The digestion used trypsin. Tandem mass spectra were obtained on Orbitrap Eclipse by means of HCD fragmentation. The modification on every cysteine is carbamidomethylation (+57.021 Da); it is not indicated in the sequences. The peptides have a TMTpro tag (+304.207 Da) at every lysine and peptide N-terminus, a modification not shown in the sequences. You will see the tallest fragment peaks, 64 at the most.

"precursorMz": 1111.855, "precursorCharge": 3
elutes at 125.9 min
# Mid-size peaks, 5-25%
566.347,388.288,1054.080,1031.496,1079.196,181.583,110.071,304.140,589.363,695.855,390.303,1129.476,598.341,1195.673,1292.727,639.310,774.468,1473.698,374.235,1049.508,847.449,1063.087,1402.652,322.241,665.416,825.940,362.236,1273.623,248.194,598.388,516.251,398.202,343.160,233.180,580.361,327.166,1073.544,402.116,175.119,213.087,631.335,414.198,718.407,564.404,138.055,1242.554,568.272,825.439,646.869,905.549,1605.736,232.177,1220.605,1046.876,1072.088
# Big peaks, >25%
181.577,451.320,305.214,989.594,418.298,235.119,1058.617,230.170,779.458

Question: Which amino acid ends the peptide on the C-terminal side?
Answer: K, that is, lysine.

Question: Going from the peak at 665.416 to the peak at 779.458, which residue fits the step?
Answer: For a gap of 114.042, the match is asparagine (N), with residue mass 114.043.

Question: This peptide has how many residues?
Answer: Number of residues: 23.

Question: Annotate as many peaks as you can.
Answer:
mz,ion
451.320,y1 +K
566.347,y2 +D
665.416,y3 +V
779.458,y4 +N
989.594,y6 +PI
695.855,y9^2+ +PHS(+79.97)
418.298,b1 +I
589.363,b3 +GN
718.407,b4 +E
847.449,b5 +E
1129.476,b7 +S(+79.97)D
1242.554,b8 +L
1058.617,y7-98
1195.673,y8-98
598.341,y8-98^2+
1292.727,y9-98
646.869,y9-98^2+
1031.496,b7-98
1273.623,b9-98
1473.698,b11-98
390.303,a1
1079.196,p-98^3+
235.119,internal-PH
402.116,internal-PHS(+79.97)
110.071,immonium H
305.214,intact tag

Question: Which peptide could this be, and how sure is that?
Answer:
#1 IGNEES(+79.97)DLEEACVLPHS(+79.97)PINVDK, almost certain

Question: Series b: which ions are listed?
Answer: b1, b3, b4, b5, b7 and b8.

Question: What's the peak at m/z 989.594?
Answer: m/z 989.594 corresponds to y6, i.e. the last 6 residues (PINVDK), charge 1+.

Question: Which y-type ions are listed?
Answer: y1, y2, y3, y4, y6 and y9.

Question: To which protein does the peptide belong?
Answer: E3 ubiquitin-protein ligase HERC2 (Herc2, Q4U2R1), residues 1573 to 1595; the same sequence is also encoded elsewhere (other genes: 1).